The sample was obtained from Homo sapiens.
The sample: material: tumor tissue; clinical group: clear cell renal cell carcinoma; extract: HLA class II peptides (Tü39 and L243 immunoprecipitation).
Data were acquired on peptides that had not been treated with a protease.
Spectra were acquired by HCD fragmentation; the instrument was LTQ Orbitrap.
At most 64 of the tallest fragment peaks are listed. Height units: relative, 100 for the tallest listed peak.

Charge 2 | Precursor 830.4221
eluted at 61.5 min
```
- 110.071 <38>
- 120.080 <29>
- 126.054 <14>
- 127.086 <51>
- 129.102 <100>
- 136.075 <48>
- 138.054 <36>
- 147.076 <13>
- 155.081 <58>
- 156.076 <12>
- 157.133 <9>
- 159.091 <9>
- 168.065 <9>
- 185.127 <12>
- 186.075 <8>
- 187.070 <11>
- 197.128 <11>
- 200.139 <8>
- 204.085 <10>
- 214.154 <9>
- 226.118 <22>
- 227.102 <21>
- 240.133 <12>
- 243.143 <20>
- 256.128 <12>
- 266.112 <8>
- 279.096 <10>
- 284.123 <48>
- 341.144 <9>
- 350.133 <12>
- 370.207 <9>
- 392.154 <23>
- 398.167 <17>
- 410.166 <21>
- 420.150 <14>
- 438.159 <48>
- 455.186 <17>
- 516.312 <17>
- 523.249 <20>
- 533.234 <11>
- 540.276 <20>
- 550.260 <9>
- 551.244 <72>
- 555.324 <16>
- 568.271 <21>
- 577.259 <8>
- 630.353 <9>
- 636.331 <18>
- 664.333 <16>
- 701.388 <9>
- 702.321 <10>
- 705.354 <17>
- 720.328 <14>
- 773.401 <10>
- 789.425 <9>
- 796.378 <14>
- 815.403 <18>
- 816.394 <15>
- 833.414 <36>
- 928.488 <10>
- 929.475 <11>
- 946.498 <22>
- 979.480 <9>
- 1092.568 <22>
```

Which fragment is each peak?
127.09 -> a2, 136.08 -> imm. Y, 147.08 -> y2, 155.08 -> b2, 256.13 -> a3, 266.11 -> b3-H2O, 284.12 -> b3, 341.14 -> b4, 350.13 -> int. DYA, 370.21 -> y4-H2O, 398.17 -> int. PEGN, 438.16 -> b5-NH3, 455.19 -> b5, 516.31 -> y5, 540.28 -> a6, 550.26 -> b6-H2O, 551.24 -> b6-NH3, 568.27 -> b6, 630.35 -> y6, 664.33 -> b7-NH3, 701.39 -> y7, 796.38 -> b8, 979.48 -> y9, 1092.57 -> y10

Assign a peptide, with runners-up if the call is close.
{"GPEGNILDYANKQLAG": 0.99}

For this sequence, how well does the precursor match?
Calculation gives m/z 830.4205, hence an error of +2.0 ppm.

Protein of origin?
Alpha-N-acetylglucosaminidase (NAGLU, P54802), residues 650 to 665.

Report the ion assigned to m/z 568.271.
You are looking at b6 at m/z 568.271, which corresponds to the first 6 residues (GPEGNI), charge 1+.

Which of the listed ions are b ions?
b2, b3, b4, b5, b6 and b8.